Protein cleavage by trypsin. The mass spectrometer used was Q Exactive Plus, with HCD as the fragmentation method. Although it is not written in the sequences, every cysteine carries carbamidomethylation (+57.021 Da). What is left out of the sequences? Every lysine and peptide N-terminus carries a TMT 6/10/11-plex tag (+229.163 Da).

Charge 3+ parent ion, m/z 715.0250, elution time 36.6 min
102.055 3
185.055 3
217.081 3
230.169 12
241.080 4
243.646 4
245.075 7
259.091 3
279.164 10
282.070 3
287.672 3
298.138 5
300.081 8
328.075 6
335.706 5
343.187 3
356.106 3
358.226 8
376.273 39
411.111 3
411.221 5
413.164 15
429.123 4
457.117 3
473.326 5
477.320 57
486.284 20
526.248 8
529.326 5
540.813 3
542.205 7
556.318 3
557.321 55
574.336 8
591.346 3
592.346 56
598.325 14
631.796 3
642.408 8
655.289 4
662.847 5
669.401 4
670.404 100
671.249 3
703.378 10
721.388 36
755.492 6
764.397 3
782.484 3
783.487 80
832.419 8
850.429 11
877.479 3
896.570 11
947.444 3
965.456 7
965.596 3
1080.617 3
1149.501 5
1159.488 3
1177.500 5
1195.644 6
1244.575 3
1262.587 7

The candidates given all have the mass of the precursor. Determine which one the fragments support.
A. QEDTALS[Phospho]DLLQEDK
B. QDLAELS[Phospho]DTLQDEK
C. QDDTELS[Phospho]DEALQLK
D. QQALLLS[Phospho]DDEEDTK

Option D.

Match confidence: secure
Matched peaks: 102.055 -> immonium E | 217.081 -> internal DT | 230.169 -> cleaved tag | 241.080 -> internal EE-H2O | 245.075 -> internal DE | 259.091 -> internal EE | 287.672 -> y3-H2O++ | 358.226 -> b1 | 376.273 -> y1 | 477.320 -> y2 | 486.284 -> b2 | 529.326 -> a3 | 557.321 -> b3 | 574.336 -> y3-H2O | 592.346 -> y3 | 631.796 -> y9-H3PO4++ | 642.408 -> a4 | 670.404 -> b4 | 703.378 -> y4-H2O | 721.388 -> y4 | 755.492 -> a5 | 783.487 -> b5 | 832.419 -> y5-H2O | 850.429 -> y5 | 896.570 -> b6 | 947.444 -> y6-H2O | 965.456 -> y6 | 965.596 -> b7-H3PO4 | 1080.617 -> b8-H3PO4 | 1149.501 -> y8-H3PO4 | 1195.644 -> b9-H3PO4 | 1262.587 -> y9-H3PO4